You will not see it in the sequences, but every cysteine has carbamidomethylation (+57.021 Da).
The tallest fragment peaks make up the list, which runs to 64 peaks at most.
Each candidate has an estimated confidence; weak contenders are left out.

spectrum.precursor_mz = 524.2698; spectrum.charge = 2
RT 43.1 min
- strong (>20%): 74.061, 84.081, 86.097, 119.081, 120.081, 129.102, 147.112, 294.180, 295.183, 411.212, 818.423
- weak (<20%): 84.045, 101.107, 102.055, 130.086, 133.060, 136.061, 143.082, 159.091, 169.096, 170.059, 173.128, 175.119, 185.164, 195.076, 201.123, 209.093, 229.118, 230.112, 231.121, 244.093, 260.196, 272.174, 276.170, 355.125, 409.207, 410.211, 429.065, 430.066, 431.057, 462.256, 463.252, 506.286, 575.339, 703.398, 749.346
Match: TQDQISN[Deamidated]IK [0.98]
Molecular formula: C43H74N12O18
Measured neutral mass: 1046.525 Da
Fragment ions:
a1	74.06
imm. Q-NH3	84.05
imm. K-NH3	84.08
imm. L/I	86.10
imm. K	101.11
y1-H2O	129.10
y1-NH3	130.09
y1	147.11
b2	230.11
y2	260.20
y4	462.26
y5	575.34
y6	703.40
y7	818.42

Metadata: Organisms in this study: Macaca mulatta and Rattus norvegicus. Experimental condition: material: dorsolateral prefrontal cortex; time: 19.5 years of age; age group: aged, low tau phosphorylation; extract: heat-stable fraction, total lysate (unenriched). The digesting enzyme was trypsin. The instrument in this experiment was Q Exactive.